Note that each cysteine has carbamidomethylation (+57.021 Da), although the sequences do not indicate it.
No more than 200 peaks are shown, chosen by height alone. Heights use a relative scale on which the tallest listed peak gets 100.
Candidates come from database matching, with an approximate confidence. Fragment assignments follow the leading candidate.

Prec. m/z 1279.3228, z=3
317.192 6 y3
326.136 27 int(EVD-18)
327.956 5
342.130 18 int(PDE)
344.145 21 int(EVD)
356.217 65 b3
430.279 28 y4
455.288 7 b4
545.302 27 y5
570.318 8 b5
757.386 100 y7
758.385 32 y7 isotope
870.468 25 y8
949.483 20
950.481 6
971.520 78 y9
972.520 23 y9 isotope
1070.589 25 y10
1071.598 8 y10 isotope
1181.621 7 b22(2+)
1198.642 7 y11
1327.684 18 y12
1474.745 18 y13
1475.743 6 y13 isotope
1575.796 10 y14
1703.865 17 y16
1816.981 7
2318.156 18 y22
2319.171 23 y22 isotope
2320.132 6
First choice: LIEVDPDEPFILHPGEFALGATFEQVTLPDDIAAR
Probability: 90%
Could also be: n/a
Molecular formula: C176H267N41O55
Monoisotopic mass: 3834.9356 Da
Mass error: +2.9 ppm
Share of listed intensity explained: 93%
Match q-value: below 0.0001
Neutral mass: 3834.947 Da

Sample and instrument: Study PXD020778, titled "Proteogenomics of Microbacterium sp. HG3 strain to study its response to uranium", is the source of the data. Species of origin: Microbacterium sp. Sample conditions: strain: HG3. The peptides come from proteins digested with trypsin. Tandem mass spectra were obtained on Q Exactive HF.